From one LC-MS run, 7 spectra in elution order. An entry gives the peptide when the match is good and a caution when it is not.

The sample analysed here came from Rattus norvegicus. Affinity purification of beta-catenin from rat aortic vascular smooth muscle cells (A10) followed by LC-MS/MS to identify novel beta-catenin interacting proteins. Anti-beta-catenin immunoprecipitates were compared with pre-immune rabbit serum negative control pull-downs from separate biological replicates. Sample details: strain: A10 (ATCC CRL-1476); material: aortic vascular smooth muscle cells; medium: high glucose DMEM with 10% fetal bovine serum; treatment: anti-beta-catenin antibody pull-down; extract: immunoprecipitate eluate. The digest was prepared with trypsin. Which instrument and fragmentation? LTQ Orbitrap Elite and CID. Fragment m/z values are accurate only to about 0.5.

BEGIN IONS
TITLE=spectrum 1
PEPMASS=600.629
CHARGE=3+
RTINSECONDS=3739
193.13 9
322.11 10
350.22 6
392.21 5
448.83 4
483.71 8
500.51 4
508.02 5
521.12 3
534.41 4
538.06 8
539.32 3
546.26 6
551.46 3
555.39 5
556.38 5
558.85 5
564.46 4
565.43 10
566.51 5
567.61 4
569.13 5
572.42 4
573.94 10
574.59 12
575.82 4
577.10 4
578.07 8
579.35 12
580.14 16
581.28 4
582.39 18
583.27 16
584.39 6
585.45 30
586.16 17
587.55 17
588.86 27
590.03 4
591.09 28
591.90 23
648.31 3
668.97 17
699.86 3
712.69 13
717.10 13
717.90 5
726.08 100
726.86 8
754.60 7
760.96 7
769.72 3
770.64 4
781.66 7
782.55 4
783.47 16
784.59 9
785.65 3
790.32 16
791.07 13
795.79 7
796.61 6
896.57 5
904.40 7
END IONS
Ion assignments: 783.47 y7 | 896.57 y8 | 448.83 y8^2 | 587.55 y10^2 | 668.97 y11^2 | 726.08 y12^2 | 790.32 y13^2 | 350.22 b2 | 904.40 b6 | 717.10 y12-18^2 | 193.13 a1 | 322.11 a2 | 784.59 y7 iso1
Peptide call: [+57.0215]-YENYNYLGTSHLLR 85% / other 15%
PTMs: carbamidomethylation on the N-terminus
Formula: C81H118N22O25
Stretches of unproven order: N5-Y6, G8-R14

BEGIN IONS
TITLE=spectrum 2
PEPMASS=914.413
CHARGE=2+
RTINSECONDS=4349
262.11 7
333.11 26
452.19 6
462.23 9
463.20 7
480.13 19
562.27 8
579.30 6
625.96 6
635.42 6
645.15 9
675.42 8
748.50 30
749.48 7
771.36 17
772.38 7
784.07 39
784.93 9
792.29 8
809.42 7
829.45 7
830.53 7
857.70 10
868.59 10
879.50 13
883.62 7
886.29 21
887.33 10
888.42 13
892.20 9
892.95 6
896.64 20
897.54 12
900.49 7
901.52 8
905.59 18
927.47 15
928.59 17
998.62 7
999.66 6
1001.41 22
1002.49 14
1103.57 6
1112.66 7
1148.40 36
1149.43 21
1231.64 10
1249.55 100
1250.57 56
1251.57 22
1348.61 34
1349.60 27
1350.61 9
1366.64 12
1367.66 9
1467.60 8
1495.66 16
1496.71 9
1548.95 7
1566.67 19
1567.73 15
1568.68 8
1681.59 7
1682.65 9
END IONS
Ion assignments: 901.52 y7 | 927.47 b7 | 1681.59 b13 | 883.62 y7-18 | 905.59 precursor-18^2 | 1682.65 b13 iso1
Peptide call: [+57.0215]-SDFDEFERQLNENK 25% / other 75%

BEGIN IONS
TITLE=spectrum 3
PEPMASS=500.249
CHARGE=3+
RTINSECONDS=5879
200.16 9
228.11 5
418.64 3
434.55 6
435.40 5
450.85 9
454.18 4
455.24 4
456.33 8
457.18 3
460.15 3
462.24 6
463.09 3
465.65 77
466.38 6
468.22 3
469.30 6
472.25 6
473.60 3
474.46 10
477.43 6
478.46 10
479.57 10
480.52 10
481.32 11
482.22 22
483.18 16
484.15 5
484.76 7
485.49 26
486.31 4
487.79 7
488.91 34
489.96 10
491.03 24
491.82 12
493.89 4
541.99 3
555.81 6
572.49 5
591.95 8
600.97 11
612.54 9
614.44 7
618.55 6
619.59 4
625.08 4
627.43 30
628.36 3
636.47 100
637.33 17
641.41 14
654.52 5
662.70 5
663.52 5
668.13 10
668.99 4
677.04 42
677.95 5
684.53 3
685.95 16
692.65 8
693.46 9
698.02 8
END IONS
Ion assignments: none
Peptide call: unknown

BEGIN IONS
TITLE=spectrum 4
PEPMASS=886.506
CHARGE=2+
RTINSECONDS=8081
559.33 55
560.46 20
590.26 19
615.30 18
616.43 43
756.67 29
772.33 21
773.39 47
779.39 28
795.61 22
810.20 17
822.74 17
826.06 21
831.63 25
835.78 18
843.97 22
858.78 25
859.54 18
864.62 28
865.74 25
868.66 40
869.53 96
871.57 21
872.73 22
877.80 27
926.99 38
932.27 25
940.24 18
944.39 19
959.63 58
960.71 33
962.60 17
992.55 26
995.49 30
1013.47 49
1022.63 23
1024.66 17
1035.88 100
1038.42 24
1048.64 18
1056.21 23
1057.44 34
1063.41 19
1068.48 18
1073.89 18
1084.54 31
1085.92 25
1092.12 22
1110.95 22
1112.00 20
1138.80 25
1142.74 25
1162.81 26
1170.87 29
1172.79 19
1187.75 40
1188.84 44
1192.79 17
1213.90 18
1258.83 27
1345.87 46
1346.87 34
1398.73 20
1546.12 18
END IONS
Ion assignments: 559.33 y5 | 959.63 y8 | 1187.75 y10 | 1258.83 y11 | 1345.87 y12 | 1546.12 y14 | 1213.90 b11 | 795.61 b8-18 | 773.39 y7 or y14^2 | 877.80 precursor-18^2 | 560.46 y5 iso1 | 960.71 y8 iso1 | 1346.87 y12 iso1
Peptide call: ILSISADIE[+57.0215]TIGEILK 20% / ILSISADIETIGE[+57.0215]ILK 15% / other 65%

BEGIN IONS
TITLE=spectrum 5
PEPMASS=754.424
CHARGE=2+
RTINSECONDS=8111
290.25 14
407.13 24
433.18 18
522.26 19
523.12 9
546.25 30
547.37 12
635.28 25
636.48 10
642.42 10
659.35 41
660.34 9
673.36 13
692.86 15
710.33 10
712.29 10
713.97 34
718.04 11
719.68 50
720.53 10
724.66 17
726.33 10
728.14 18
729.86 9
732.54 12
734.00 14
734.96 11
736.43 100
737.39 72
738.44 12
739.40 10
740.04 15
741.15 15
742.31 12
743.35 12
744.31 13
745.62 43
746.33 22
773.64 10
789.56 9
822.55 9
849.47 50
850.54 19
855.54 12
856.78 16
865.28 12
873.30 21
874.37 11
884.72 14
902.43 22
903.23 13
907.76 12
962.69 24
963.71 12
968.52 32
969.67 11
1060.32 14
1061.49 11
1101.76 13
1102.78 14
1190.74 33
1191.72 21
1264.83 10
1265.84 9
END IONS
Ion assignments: 407.13 y3 | 522.26 y4 | 635.28 y5 | 736.43 y6 | 849.47 y7 | 1190.74 y10 | 433.18 b3 | 546.25 b4 | 659.35 b5 | 855.54 b7-18 | 968.52 b8-18 | 290.25 a2 | 745.62 precursor-18^2 | 523.12 y4 iso1 | 547.37 b4 iso1 | 636.48 y5 iso1 | 660.34 b5 iso1 | 850.54 y7 iso1 | 969.67 b8-18 iso1 | 1191.72 y10 iso1
Peptide call: [+57.0215]-FLDLLLTLDYPK 70% / other 30%

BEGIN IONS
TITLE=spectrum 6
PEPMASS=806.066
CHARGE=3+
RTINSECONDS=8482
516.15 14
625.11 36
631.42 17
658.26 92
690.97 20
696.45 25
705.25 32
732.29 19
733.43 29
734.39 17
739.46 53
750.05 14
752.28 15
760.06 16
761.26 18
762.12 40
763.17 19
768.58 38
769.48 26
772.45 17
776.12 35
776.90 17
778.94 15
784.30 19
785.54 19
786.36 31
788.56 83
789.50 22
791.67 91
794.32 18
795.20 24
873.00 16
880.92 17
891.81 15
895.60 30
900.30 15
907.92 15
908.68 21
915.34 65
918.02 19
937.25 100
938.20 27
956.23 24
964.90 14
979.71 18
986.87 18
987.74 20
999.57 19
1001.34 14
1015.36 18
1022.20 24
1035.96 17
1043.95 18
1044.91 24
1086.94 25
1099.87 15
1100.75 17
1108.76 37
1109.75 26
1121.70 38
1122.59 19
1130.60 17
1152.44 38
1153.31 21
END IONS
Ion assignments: none
Peptide call: not identified

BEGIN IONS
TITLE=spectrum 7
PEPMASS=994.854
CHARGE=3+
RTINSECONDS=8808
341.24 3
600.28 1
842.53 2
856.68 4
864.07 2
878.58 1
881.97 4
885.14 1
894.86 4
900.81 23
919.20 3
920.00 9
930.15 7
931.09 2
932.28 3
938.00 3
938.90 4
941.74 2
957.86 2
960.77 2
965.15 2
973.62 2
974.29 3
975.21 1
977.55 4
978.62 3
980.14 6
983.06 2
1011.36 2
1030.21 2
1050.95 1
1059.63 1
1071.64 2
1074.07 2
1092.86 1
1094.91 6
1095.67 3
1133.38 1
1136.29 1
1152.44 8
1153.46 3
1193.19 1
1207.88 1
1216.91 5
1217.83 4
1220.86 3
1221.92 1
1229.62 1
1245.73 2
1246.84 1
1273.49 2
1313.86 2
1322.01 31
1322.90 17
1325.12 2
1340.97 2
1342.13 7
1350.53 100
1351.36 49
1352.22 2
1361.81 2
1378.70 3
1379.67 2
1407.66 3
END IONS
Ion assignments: 856.68 y14^2 | 930.15 y15^2 | 1094.91 y18^2 | 1216.91 y20^2 | 1322.01 y22^2 | 1350.53 y23^2 | 900.81 y23^3 | 341.24 b3 | 977.55 y16-18^2
Peptide call: [+57.0215]-IIGPLEDSELFNQDDFHLLENIILK 65% / other 35%